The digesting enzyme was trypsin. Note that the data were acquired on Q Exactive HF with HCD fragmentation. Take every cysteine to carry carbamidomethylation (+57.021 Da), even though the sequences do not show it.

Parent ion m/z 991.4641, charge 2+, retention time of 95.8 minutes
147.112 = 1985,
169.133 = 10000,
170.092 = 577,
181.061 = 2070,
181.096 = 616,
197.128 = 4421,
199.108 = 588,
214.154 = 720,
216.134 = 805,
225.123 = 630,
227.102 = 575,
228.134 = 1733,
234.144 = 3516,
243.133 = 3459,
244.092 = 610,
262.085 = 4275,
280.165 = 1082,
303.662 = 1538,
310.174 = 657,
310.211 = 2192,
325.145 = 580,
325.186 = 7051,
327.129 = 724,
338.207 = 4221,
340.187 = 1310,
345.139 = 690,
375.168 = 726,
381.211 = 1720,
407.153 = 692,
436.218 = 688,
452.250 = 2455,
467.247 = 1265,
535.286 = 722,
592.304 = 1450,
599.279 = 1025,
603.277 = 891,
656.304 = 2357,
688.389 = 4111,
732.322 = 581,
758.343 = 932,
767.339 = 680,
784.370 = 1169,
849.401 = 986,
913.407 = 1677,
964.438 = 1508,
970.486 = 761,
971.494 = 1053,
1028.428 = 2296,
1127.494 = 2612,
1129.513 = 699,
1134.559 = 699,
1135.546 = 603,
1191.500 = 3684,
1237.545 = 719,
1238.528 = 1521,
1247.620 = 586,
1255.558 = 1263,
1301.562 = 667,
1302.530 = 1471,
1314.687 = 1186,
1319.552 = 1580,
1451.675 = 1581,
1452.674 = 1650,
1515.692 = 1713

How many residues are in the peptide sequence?
The peptide is 17 residues long.

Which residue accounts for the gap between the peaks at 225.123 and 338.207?
Gap of 113.084 observed, consistent with residue mass 113.084 for leucine or isoleucine (L/I).

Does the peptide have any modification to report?
Modified: yes (cyclisation to pyroglutamate on the N-terminus and oxidation on M13).

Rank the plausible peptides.
(-17.03)-QLIEPVQYDEQGM(+15.99)AFSK
Confidence: near certain
Other contenders: none

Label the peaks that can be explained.
147.112 y1, 197.128 a2, 216.134 y2-H2O, 225.123 b2, 234.144 y2, 310.211 a3, 325.186 int. PVQ, 338.207 b3, 340.187 int. IEP, 381.211 y3, 407.153 int. QYD, 452.250 y4, 467.247 b4, 535.286 y5-CH4SO, 592.304 y6-CH4SO, 599.279 y5, 603.277 int. PVQYD, 656.304 y6, 732.322 int. PVQYDE, 758.343 y13++, 767.339 y7-NH3, 784.370 y7, 913.407 y8, 964.438 y9-CH4SO, 1028.428 y9, 1127.494 y10-CH4SO, 1191.500 y10, 1255.558 y11-CH4SO, 1301.562 y11-H2O, 1302.530 y11-NH3, 1319.552 y11, 1451.675 y13-CH4SO, 1452.674 y13-CH4SO iso1, 1515.692 y13